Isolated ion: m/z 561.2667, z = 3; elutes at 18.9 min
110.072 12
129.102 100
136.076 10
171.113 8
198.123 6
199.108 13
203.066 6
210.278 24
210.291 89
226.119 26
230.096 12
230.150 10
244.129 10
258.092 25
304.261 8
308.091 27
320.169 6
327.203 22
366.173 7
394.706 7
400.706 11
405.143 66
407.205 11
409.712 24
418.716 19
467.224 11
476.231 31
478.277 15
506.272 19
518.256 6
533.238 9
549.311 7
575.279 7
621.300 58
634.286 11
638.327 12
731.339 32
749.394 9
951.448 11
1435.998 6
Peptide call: RYSVDKSDPTKPC[Carbamidomethyl]E
Confidence: high, 99%
Precursor error: +0.3 ppm; Intensity explained: 61%; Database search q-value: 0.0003; Precursor neutral mass: 1680.778 Da; Residues whose order the peaks leave open: R1-Y2, C13-E14
Peak assignments: Imm-Y 136.076; PT-CO internal 171.113; PT internal 199.108; SD internal 203.066; PC[Carbamidomethyl]-CO internal 230.096; TK internal 230.150; DK internal 244.129; PC[Carbamidomethyl] internal 258.092; y2 308.091; b2 320.169; PTK internal 327.203; y6 2+ 366.173; y3 405.143; b3 407.205; b7-H2O 2+ 409.712; b7 2+ 418.716; b8-H2O 2+ 467.224; b8 2+ 476.231; a4 478.277; b4 506.272; y4 533.238; b10 2+ 575.279; b5 621.300; y5 634.286; y6 731.339; b6 749.394; b8 951.448

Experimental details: The analysed material came from Macrostomum lignano. Conditions of this sample: strain: DV1. Protein cleavage by trypsin. Spectra were recorded on Q Exactive using HCD fragmentation.